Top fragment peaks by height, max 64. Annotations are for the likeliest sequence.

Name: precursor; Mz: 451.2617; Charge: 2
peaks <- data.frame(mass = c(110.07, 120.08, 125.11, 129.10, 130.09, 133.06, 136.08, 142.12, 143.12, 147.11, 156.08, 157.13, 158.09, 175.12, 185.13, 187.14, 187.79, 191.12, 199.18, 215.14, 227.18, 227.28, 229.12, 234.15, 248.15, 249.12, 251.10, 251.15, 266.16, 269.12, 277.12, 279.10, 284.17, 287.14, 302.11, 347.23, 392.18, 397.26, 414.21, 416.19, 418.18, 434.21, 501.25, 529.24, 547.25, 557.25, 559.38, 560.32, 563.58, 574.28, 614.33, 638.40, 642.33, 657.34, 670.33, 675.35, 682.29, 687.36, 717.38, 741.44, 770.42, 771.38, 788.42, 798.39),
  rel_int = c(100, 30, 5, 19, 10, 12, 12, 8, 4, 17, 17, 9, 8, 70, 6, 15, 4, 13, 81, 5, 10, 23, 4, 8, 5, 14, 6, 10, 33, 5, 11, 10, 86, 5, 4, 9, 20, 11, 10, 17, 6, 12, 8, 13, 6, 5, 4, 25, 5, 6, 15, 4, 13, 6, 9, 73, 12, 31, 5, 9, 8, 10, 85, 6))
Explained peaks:
110.07	imm H
284.17	y2
788.42	y6
199.18	a2
675.35	y5
266.16	y2-18
560.32	y4
392.18	int LDY
129.10	y1-18
147.11	y1
529.24	int DYLH
136.08	imm Y
397.26	y3
279.10	int DY
414.21	int YLH
227.18	b2
251.15	int LH
130.09	y1-17
770.42	y6-18
657.34	y5-18
251.10	int DY-28
229.12	int LD
What it could be: {"ILDYLHK": 0.99}
PTMs: none; Cleavages seen: 6 of 6; Precursor neutral mass: 900.509 Da; Cleavage: one end was not made by the enzyme

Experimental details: Peptides were produced with trypsin as the protease. Fragmentation type: HCD.